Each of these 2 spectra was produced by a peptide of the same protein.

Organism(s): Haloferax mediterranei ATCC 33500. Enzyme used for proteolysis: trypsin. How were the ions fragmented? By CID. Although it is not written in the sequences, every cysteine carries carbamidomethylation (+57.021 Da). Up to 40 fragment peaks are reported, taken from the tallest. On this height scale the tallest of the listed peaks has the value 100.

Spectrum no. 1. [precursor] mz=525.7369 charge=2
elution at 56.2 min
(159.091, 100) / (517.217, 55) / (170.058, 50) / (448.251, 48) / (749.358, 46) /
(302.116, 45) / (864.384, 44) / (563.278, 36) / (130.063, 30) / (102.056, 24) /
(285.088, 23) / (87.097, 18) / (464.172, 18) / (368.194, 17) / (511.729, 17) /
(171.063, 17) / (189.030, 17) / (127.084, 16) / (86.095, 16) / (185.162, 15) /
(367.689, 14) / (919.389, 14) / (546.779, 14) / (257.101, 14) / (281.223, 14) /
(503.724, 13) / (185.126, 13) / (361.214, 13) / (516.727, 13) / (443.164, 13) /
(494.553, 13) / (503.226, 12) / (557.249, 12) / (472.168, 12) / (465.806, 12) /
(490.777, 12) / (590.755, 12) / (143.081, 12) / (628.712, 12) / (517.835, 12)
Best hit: WDWDSVSR (prob. 99%)
Peak assignments: 159.091 = imm. W; 302.116 = b2; 448.251 = y4; 516.727 = prec-H2O^2; 517.217 = prec-NH3^2; 563.278 = y5; 749.358 = y6; 864.384 = y7

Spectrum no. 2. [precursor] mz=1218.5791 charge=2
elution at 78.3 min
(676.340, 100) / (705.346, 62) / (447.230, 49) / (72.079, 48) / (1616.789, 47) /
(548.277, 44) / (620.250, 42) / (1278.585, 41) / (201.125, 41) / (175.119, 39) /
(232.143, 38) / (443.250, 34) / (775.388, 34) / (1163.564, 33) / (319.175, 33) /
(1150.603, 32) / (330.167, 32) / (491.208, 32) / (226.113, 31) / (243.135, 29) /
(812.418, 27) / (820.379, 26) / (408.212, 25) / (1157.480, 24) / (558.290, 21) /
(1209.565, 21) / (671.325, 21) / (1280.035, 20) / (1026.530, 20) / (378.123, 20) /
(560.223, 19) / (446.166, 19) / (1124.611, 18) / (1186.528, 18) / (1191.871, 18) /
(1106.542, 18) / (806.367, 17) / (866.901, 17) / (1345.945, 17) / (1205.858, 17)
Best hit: SIELDFDPQLDGETTVQTQSGR (prob. 99%)
Peak assignments: 72.079 = imm. V; 175.119 = y1; 201.125 = b2; 232.143 = y2; 243.135 = internal IE; 319.175 = y3; 330.167 = b3; 443.250 = b4; 447.230 = y4; 548.277 = y5; 676.340 = y6; 705.346 = b6; 820.379 = b7; 1106.542 = y10; 1163.564 = y11; 1209.565 = prec-H2O^2; 1278.585 = y12; 1616.789 = y15

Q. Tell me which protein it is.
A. Respiratory nitrate reductase subunit alpha (narG, I3R9M9).

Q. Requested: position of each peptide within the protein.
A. WDWDSVSR (100-107), SIELDFDPQLDGETTVQTQSGR (416-437).

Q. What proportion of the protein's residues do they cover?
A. Sequence coverage: 30/984 residues, 3%.